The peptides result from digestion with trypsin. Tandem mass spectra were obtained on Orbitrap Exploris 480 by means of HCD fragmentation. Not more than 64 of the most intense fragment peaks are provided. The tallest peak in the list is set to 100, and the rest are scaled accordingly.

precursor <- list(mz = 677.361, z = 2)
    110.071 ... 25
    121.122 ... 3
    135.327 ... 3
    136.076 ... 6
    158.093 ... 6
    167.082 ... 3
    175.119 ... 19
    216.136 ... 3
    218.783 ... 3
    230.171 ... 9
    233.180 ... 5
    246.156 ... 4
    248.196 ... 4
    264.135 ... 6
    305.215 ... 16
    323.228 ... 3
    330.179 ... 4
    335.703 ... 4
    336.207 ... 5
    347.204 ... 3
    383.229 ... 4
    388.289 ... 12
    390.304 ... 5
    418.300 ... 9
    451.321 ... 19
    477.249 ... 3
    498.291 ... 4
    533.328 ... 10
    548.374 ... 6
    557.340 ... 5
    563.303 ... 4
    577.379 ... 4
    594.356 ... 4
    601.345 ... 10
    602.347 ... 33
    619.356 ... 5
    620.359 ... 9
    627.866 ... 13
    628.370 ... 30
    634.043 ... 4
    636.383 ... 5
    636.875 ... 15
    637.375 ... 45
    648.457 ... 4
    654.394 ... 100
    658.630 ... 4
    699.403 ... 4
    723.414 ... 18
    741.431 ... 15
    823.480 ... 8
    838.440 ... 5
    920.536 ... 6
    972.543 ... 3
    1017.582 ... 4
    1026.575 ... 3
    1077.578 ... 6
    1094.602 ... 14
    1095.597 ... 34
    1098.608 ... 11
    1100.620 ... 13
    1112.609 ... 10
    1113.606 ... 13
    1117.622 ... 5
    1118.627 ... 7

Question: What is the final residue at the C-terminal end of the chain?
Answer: It is arginine (R).

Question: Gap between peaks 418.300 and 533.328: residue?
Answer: The difference is 115.028, which corresponds to aspartate (D), residue mass 115.027.

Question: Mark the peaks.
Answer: 158.093: y1-NH3 | 175.119: y1 | 246.156: y2 | 305.215: intact tag | 330.179: y3-NH3 | 347.204: y3 | 383.229: internal-PITA | 390.304: a1 | 418.300: b1 | 533.328: b2 | 557.340: y5 | 602.347: b3-H3PO4 | 628.370: precursor-H3PO4(2+) | 636.383: y6-H2O | 637.375: y6-NH3 | 654.394: y6 | 699.403: b4-H3PO4 | 723.414: y7-H3PO4 | 838.440: y8-H3PO4

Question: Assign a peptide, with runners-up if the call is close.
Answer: [TMTpro]-IDS[Phospho]PPITAR, probability 0.99

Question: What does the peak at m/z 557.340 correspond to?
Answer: The peak at m/z 557.340 is assigned to y5, which represents the last 5 residues (PITAR), charge 1+.

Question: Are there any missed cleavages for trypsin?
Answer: None were missed.

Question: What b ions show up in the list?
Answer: b1 and b2.